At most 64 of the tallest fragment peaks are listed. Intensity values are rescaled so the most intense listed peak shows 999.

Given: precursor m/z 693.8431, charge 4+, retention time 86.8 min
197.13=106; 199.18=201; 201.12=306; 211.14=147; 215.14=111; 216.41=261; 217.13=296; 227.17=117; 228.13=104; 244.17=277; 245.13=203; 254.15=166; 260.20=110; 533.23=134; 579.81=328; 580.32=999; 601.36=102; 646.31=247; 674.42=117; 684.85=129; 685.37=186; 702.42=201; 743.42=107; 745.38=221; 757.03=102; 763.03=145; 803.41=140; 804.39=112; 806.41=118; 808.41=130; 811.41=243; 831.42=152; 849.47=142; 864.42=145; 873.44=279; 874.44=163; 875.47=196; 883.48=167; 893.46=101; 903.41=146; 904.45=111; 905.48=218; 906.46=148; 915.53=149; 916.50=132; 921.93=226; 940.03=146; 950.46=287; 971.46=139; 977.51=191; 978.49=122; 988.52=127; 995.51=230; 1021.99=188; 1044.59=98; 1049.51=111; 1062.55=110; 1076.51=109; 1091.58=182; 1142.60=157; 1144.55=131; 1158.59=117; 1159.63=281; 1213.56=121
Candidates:
1) SLDGIPFTVDAC(+57.02)GLIHC(+57.02)IEDFHKK: 90%
Modifications: carbamidomethylation on C12 and carbamidomethylation on C17; Monoisotopic mass: 2771.3411 Da; Precursor error: +0.8 ppm; Share of listed intensity explained: 16%; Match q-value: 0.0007; Order not shown by the fragments: S1-L2, D3-I5, P6-F7, A11-I15, E19-K24
Fragment ions:
803.41: y6
916.50: y7
1076.51: y8
1213.56: y9
864.42: y14(2+)
921.93: y15(2+)
971.46: y16(2+)
1021.99: y17(2+)
763.03: y19(3+)
201.12: b2
831.42: b8

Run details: Source species: Mus musculus. Recorded for this sample: strain: C57BL/6; material: jejunum enterocytes. The protein sample was treated with trypsin for digestion. Fragmentation was done with HCD.